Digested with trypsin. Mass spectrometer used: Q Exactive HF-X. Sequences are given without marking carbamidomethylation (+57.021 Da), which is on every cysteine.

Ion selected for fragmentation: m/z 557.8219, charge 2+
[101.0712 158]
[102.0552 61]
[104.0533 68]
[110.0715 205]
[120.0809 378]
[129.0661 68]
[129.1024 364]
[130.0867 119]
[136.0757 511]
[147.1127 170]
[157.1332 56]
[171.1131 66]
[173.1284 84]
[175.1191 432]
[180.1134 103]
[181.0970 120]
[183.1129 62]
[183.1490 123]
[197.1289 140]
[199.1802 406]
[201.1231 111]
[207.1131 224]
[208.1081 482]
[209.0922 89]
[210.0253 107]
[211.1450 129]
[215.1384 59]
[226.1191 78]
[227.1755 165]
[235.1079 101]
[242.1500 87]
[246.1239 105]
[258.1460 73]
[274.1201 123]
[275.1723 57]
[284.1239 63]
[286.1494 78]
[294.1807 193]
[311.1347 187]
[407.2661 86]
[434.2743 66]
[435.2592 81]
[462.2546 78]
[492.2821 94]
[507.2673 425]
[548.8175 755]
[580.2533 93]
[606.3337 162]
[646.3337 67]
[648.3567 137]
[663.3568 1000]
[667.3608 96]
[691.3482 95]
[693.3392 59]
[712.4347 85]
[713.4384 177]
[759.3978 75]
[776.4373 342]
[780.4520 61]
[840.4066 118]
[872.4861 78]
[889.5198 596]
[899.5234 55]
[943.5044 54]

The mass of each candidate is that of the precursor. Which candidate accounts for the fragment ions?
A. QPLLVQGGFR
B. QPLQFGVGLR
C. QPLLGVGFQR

Option C: QPLLGVGFQR. Matching the b and y ions to the spectrum gives 5 for A, 4 for B and 7 for C.

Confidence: high, 99%
Matched peaks: 175.1191 -> y1 | 507.2673 -> y4 | 606.3337 -> y5 | 663.3568 -> y6 | 776.4373 -> y7 | 889.5198 -> y8 | 226.1191 -> b2 | 286.1494 -> y2-NH3 | 646.3337 -> y6-NH3 | 872.4861 -> y8-NH3 | 208.1081 -> b2-H2O | 209.0922 -> b2-NH3 | 434.2743 -> b4-H2O | 435.2592 -> b4-NH3 | 492.2821 -> b5-NH3 | 101.0712 -> a1 | 548.8175 -> prec-H2O++ | 171.1131 -> int(LG) | 183.1490 -> int(PL-CO) | 199.1802 -> int(LL-CO) | 211.1450 -> int(PL) | 227.1755 -> int(LL) | 120.0809 -> imm. F